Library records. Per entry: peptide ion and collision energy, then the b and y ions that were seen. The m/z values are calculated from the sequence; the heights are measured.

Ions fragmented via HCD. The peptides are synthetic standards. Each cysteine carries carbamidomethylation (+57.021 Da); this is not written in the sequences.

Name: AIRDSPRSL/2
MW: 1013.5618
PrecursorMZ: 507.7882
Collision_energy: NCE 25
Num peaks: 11
132.102 5 y1
185.128 7 b2
219.134 13 y2
341.230 9 b3
398.725 41 b7^2+
415.728 7 y7^2+
442.241 24 b8^2+
456.257 87 b4
543.289 14 b5
559.320 100 y5
674.347 22 y6

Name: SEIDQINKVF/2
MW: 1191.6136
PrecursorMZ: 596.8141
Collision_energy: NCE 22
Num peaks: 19
166.086 100 y1
217.082 47 b2
265.155 19 y2
330.166 11 b3
393.250 6 y3
445.193 7 b4
464.740 41 b8^2+
488.777 10 y8^2+
507.293 11 y4
514.275 29 b9^2+
573.251 10 b5
620.377 11 y5
686.336 18 b6
748.435 8 y6
800.378 13 b7
863.462 27 y7
928.473 53 b8
976.546 17 y8
1027.542 79 b9

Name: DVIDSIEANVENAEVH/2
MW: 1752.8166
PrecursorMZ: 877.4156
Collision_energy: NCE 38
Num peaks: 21
156.077 89 y1
215.103 100 b2
255.145 43 y2
328.187 28 b3
384.188 19 y3
443.214 15 b4
455.225 17 y4
530.246 13 b5
569.268 19 y5
643.330 1 b6
656.312 1 y12^2+
698.310 16 y6
772.372 1 b7
797.379 7 y7
911.422 8 y8
957.452 1 b9
982.459 8 y9
1111.501 8 y10
1224.585 2 y11
1311.618 2 y12
1426.645 3 y13

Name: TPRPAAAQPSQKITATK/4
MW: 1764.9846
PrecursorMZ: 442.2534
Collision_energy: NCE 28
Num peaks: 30
147.113 18 y1
248.160 10 y2
262.153 4 b5^2+
297.672 5 b6^2+
319.198 7 y3
325.194 9 y9^3+
331.216 3 y6^2+
333.190 11 b7^2+
355.209 5 b3
397.219 7 b8^2+
420.245 11 y4
438.761 5 y8^2+
471.268 2 y14^3+
487.287 100 y9^2+
523.299 22 b5
523.302 22 y15^3+
533.329 11 y5
555.653 75 y16^3+
586.835 5 y11^2+
594.336 29 b6
622.354 6 y12^2+
657.872 2 y13^2+
661.424 15 y6
665.373 29 b7
706.399 3 y14^2+
759.923 3 b15^2+
789.483 7 y7
793.432 6 b8
876.515 9 y8
973.568 16 y9

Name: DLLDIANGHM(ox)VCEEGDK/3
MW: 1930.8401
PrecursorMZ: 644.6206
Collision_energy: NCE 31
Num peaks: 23
147.113 16 y1
229.118 100 b2
262.140 6 y2
319.161 19 y3
342.202 12 b3
448.204 12 y4
457.229 14 b4
560.724 11 y9^2+
570.313 3 b5
577.246 5 y5
589.234 12 y10^2+
646.256 18 y11^2+
681.774 41 y12^2+
737.277 17 y6
738.316 33 y13^2+
795.830 51 y14^2+
836.345 12 y7
852.372 44 y15^2+
983.381 11 y8
1120.440 4 y9
1177.461 6 y10
1291.504 6 y11
1362.541 6 y12

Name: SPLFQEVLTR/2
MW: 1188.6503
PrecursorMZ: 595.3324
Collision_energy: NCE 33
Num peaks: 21
175.119 10 y1
185.092 49 b2
276.167 9 y2
298.176 44 b3
373.214 1 y6^2+
389.251 13 y3
445.245 11 b4
446.748 3 y7^2+
488.319 20 y4
503.290 2 y8^2+
551.816 32 y9^2+
573.303 4 b5
617.362 40 y5
702.346 3 b6
745.420 77 y6
801.414 2 b7
892.489 100 y7
914.498 1 b8
1005.573 40 y8
1015.546 1 b9
1102.625 2 y9

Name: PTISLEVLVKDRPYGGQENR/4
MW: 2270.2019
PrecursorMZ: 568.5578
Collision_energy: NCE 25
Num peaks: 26
175.119 4 y1
199.108 32 b2
289.162 8 y2
312.192 3 b3
399.224 3 b4
440.553 3 y11^3+
473.576 6 y12^3+
511.271 14 y13^3+
538.765 3 y9^2+
544.294 27 y14^3+
587.308 6 y15^3+
596.279 13 y10^2+
618.676 2 b17^3+
625.002 9 y16^3+
641.350 12 b6
654.013 50 y17^3+
660.326 26 y11^2+
661.690 10 b18^3+
691.708 100 y18^3+
709.860 31 y12^2+
725.390 69 y19^3+
740.419 9 b7
766.402 15 y13^2+
815.937 6 y14^2+
880.458 6 y15^2+
980.516 4 y17^2+

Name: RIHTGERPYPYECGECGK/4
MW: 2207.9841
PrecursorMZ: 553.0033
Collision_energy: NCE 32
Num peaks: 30
147.113 5 y1
204.129 6 b3^2+
204.134 6 y2
254.653 1 b4^2+
270.192 1 b2
284.160 1 b7^3+
355.633 6 y6^2+
364.165 13 y3
370.865 16 b9^3+
403.216 9 b10^3+
407.251 3 b3
425.736 2 b7^2+
457.570 2 b11^3+
474.262 1 b8^2+
493.208 3 y4
500.585 3 b12^3+
550.229 28 y5
555.794 100 b9^2+
604.320 3 b10^2+
685.852 41 b11^2+
694.363 1 b6
710.260 30 y6
750.373 24 b12^2+
830.388 2 b13^2+
839.302 13 y7
851.353 2 y14^2+
858.899 2 b14^2+
901.877 2 y15^2+
923.420 2 b15^2+
1002.366 4 y8

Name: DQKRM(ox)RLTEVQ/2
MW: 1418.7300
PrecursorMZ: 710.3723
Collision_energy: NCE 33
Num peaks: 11
147.076 76 y1
244.093 14 b2
246.145 15 y2
416.216 4 b6^2+
528.289 5 b4
587.803 33 b9^2+
588.830 8 y9^2+
589.319 6 y5
637.338 11 b10^2+
652.859 100 y10^2+
745.420 5 y6

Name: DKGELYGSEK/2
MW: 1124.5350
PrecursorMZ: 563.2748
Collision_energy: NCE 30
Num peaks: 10
147.113 29 y1
244.129 20 b2
276.155 9 y2
420.209 11 y4
430.193 8 b4
505.761 30 y9^2+
583.272 22 y5
696.356 19 y6
825.399 9 y7
882.420 100 y8